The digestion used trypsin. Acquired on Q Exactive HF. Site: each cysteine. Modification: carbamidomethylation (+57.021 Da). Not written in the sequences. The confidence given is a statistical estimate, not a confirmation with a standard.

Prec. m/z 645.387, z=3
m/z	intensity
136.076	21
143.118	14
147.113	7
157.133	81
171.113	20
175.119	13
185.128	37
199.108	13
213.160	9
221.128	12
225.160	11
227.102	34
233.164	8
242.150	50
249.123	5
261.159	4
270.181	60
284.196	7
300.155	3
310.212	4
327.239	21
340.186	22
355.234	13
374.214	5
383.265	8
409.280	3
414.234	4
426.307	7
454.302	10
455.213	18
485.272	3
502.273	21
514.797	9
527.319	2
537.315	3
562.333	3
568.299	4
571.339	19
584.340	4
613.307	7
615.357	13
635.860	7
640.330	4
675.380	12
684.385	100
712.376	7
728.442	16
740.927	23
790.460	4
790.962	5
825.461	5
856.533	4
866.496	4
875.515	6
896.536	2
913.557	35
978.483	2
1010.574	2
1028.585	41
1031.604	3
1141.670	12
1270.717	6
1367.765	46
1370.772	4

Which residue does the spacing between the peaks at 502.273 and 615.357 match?
The gap equals 113.084 and corresponds to leucine or isoleucine (L/I), which has a residue mass of 113.084.

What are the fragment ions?
y1+ +R: 175.119
y3+ +AQ: 374.214
y5+ +GA: 502.273
y6+ +I: 615.357
y7+ +L: 728.442
y8+ +K: 856.533
y9+ +G: 913.557
y10+ +N[+0.9840]: 1028.585
y10++: 514.797
y11+ +L: 1141.670
y11++: 571.339
y12+ +E: 1270.717
y12++: 635.860
y13+ +P: 1367.765
y13++: 684.385
y14++ +I: 740.927
y15++ +V: 790.460
y17++ +GL: 875.515
b2+ +AI: 185.128
b3+ +G: 242.150
b4+ +L: 355.234
b5+ +V: 454.302
y9-NH3+: 896.536
y13-H2O++: 675.380
a2+: 157.133
a4+: 327.239
a5+: 426.307
internal IG-CO: 143.118
internal IG: 171.113
internal PE-CO: 199.108
internal LV: 213.160
internal PE: 227.102
internal GLV: 270.181
internal IGL: 284.196
internal VIP: 310.212
internal IPE: 340.186
internal IGLV: 383.265
internal LN[+0.9840]GK: 414.234
internal PELN[+0.9840]: 455.213
internal PELN[+0.9840]GK: 640.330
y15++ 13C: 790.962

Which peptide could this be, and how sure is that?
AIGLVIPELN[+0.9840]GKLIGAAQR, 0.99

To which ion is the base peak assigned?
Peak at m/z 684.385, assigned y13++: the last 13 residues (PELNGKLIGAAQR), charge 2+.

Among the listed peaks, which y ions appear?
y1, y3, y5, y6, y7, y8, y9, y10, y11, y12, y13, y14, y15 and y17.

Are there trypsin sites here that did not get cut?
Yes, 1: after K12.

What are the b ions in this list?
b2, b3, b4 and b5.